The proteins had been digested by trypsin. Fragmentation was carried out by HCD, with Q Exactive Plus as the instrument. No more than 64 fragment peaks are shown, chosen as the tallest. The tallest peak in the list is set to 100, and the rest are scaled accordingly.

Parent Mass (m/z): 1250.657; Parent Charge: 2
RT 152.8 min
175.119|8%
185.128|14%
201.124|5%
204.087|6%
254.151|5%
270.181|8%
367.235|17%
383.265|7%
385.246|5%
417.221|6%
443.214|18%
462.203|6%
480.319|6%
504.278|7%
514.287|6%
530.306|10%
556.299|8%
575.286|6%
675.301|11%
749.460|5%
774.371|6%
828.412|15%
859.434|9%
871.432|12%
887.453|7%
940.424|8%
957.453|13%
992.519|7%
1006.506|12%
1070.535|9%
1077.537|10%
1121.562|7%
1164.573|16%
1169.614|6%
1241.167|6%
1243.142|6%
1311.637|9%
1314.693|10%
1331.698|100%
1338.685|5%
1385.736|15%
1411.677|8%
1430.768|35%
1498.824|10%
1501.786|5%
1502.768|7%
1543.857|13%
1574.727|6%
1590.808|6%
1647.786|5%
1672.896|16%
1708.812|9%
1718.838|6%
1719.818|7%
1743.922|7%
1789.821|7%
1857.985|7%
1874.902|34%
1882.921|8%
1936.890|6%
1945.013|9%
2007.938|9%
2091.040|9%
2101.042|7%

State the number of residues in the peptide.
It has 22 residues.

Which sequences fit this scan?
DVIDISNAEIVPLESEFVLNQR
Confidence: 0.99

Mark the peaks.
y(1) 175.119 | internal-IS 201.124 | y(3) 417.221 | b(4) 443.214 | y(4) 530.306 | b(5) 556.299 | b(8) 828.412 | b(9)-NH3 940.424 | b(9) 957.453 | y(8) 992.519 | b(10) 1070.535 | y(9) 1121.562 | b(11) 1169.614 | y(11) 1331.698 | y(12) 1430.768 | y(13) 1543.857 | y(14) 1672.896 | y(15) 1743.922 | y(16) 1857.985 | y(17) 1945.013